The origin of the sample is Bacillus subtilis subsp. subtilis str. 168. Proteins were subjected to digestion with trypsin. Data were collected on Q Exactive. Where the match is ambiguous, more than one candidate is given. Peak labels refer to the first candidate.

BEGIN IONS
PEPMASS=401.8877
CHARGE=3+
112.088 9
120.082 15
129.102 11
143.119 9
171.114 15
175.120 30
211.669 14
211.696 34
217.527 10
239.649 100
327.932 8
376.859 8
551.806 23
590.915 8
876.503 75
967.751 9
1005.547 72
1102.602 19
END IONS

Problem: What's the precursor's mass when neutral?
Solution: 1202.641 Da, which is the difference m/z − 1.00728 multiplied by 3.

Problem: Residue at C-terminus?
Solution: Arginine (R)

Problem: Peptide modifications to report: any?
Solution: No, there is none to report.

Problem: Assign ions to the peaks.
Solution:
y1 +R 175.120
y3²⁺ +FR 239.649
y7 876.503
y8 +E 1005.547
y9 +P 1102.602
y9²⁺ 551.806
a2 171.114
imm. R-NH3 112.088
imm. F 120.082

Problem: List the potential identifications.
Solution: TPEGLLDFRR (0.99)

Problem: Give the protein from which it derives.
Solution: Succinate dehydrogenase flavoprotein subunit (sdhA, P08065), residues 106 to 115.

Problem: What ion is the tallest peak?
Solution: The ion observed at m/z 239.649 is y3²⁺. It represents the last 3 residues (FRR), charge 2+.